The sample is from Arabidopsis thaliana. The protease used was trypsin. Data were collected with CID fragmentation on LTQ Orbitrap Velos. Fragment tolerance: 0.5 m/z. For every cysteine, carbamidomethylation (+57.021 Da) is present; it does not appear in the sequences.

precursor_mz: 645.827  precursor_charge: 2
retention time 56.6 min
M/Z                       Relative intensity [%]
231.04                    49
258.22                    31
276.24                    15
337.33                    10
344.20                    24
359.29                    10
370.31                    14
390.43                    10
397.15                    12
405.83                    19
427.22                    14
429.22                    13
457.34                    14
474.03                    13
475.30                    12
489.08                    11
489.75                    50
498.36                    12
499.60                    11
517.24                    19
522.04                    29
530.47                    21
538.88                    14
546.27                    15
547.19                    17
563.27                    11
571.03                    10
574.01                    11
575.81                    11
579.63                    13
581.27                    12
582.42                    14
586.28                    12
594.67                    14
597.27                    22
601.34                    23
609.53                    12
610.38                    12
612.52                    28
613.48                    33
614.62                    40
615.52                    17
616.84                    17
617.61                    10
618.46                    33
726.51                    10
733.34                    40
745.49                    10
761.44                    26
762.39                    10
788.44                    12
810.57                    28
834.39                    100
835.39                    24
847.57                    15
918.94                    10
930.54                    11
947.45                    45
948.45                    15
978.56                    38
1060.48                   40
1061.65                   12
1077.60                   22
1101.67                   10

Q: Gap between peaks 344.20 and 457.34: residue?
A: Spacing 113.14 -> leucine or isoleucine (L/I), residue mass 113.08.

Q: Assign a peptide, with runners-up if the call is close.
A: TELLTDEADGVK
Probability: 0.99

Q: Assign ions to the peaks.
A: 834.39 (y8) | 231.04 (b2) | 947.45 (y9) | 733.34 (y7) | 1060.48 (y10) | 618.46 (y6) | 344.20 (b3) | 835.39 (y8 13C) | 601.34 (y6-NH3) | 948.45 (y9 13C) | 457.34 (b4) | 429.22 (a4) | 1061.65 (y10 13C)

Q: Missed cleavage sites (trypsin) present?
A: No.

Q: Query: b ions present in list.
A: b2, b3 and b4.

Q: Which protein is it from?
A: Protein STRICTOSIDINE SYNTHASE-LIKE 7 (SSL7, Q9SD04), residues 145 to 156.

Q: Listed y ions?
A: y6, y7, y8, y9 and y10.